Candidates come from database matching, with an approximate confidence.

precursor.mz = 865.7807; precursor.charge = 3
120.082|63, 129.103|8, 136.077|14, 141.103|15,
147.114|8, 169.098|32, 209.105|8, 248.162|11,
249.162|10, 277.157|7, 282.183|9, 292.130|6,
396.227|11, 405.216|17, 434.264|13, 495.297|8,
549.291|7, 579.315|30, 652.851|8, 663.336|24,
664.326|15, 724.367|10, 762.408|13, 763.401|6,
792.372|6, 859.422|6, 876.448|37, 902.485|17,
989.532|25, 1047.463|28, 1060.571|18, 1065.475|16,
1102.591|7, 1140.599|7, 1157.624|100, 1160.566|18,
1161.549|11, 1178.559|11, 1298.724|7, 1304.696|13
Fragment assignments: 120.082 -> immonium F, 129.103 -> y1-18, 136.077 -> immonium Y, 141.103 -> internal PA-28, 147.114 -> y1, 169.098 -> internal PA, 248.162 -> y2, 249.162 -> a2, 277.157 -> b2, 282.183 -> internal PAI, 292.130 -> internal YQ, 396.227 -> internal PAIN, 405.216 -> b3, 434.264 -> y4, 495.297 -> internal PAINV, 549.291 -> y5, 579.315 -> y11^2, 652.851 -> y12^2, 663.336 -> y6, 762.408 -> y7, 792.372 -> b6, 859.422 -> y8-17, 876.448 -> y8, 902.485 -> y17^2, 989.532 -> y9, 1047.463 -> b9-18, 1060.571 -> y10, 1065.475 -> b9, 1140.599 -> y11-17, 1157.624 -> y11, 1178.559 -> b10, 1304.696 -> y12
What it could be: {"LYQMQQN[+0.9840]GTLLFPAINVNDSVTK": 0.95}
PTMs: deamidation on N7
Elemental formula: C115H183N29O37S
Error: +5.9 ppm
Matched intensity: 88%
Bonds covered: 16 of 22
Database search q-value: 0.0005
Observed mass: 2594.320 Da
Residues whose order the peaks leave open: L1-Y2, M4-Q6, N7-T9, S20-V21

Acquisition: This sample is of Arabidopsis thaliana origin. Proteolytic enzyme: trypsin. Acquisition was done on Q Exactive.